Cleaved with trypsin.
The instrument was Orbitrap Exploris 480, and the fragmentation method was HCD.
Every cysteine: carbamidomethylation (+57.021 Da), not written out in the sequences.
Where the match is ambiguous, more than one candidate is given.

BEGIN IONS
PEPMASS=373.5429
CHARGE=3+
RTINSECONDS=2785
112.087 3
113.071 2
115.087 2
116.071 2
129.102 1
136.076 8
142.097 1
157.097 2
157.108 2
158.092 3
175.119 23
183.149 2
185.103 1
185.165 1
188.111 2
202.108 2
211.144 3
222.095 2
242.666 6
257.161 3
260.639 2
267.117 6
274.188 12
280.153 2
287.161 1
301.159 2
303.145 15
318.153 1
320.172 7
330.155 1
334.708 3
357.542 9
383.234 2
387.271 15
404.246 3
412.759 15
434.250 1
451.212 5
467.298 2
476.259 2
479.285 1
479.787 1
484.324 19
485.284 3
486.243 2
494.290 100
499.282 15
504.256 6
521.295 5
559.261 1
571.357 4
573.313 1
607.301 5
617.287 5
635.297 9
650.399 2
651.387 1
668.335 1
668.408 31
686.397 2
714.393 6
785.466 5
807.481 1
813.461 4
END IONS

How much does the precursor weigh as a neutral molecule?
1117.607 Da = 3 × (m/z − 1.00728).

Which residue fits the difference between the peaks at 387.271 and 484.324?
It works out to 97.053, which fits proline (P) (residue mass 97.053).

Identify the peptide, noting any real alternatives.
MYRPSPLVR
Assignment confidence: very strong, 99%
Other contenders: none

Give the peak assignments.
imm. R-NH3 112.087
imm. Y 136.076
y1-H2O 157.108
y1-NH3 158.092
y1 175.119
int(PL-CO) 183.149
int(PL) 211.144
y4 2+ 242.666
y2-NH3 257.161
a2 267.117
y2 274.188
b5 2+ 318.153
int(YR) 320.172
y6 2+ 334.708
y3 387.271
y7-NH3 2+ 404.246
y7 2+ 412.759
b3 451.212
y4-NH3 467.298
y4 484.324
y8-H2O 2+ 485.284
y8 2+ 494.290
int(YRPS) 504.256
y5 571.357
a5 607.301
b5-H2O 617.287
b5 635.297
y6-H2O 650.399
y6-NH3 651.387
y6 668.408
y7-NH3 807.481

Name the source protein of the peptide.
tryptophan synthase (GQ588_08295, A0A857DH23), residues 79 to 87.